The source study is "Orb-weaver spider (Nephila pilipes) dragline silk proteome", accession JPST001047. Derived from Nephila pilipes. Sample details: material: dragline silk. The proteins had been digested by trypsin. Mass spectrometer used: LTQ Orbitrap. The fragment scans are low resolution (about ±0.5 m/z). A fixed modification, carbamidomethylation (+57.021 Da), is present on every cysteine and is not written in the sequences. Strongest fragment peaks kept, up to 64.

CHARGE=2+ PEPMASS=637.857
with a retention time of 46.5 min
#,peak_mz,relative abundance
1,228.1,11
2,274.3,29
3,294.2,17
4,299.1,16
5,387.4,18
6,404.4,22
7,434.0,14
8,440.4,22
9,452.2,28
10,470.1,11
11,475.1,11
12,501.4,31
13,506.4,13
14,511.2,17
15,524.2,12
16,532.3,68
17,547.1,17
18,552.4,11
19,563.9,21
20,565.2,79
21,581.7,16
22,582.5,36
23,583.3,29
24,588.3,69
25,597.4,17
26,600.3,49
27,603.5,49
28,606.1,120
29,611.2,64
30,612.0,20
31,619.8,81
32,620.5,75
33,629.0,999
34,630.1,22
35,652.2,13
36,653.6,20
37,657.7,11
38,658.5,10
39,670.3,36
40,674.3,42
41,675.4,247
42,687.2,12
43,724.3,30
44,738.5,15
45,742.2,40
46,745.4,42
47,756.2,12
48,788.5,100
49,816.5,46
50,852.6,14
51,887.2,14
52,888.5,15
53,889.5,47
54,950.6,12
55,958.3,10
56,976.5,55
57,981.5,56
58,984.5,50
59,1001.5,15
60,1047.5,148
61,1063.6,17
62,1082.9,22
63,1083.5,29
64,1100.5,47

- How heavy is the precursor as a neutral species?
  That works out to 1273.699 Da: (m/z − 1.00728) × 2.

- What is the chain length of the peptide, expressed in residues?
  It has 12 residues.

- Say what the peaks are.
  y2 = 274.3, y4 = 501.4, y5 = 588.3, b6 = 600.3, precursor-H2O^2 = 629.0, b7-NH3 = 670.3, y6 = 675.4, y7 = 788.5, b9 = 888.5, y8 = 889.5, y9 = 976.5, b10-NH3 = 984.5, y10 = 1047.5, b11-NH3 = 1083.5, b11 = 1100.5

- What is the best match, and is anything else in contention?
  QVASTLSSNLVR
Reliability: firm, 99%
Other possibilities: none close

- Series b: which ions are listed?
  b6, b9 and b11.